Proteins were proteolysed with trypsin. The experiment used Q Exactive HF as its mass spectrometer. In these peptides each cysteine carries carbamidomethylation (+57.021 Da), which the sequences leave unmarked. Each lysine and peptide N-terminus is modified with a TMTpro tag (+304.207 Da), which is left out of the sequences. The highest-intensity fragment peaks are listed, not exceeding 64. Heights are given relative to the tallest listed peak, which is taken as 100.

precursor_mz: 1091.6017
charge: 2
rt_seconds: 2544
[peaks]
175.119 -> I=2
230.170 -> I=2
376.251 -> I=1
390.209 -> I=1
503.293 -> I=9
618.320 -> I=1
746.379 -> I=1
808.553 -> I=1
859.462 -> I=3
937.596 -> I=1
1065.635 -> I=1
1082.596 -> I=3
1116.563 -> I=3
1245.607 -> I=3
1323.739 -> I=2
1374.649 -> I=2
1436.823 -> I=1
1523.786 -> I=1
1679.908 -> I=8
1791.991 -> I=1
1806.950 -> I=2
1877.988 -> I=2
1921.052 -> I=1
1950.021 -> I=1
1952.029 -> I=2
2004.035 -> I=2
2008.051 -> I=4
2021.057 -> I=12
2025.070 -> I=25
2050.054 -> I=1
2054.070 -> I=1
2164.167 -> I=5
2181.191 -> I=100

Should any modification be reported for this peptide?
The answer is no.

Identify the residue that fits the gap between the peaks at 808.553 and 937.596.
The peaks are 129.043 apart, matching glutamate (E) with residue mass 129.043.

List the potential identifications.
AKEEQELQDIQSR (secure)

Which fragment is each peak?
175.119,y1
390.209,y3
503.293,y4
618.320,y5
746.379,y6
859.462,y7
1116.563,y9
1245.607,y10
1374.649,y11
1806.950,y12
376.251,b1
808.553,b2
937.596,b3
1323.739,b6
1436.823,b7
1679.908,b9
1921.052,b11
1082.596,precursor-H2O 2+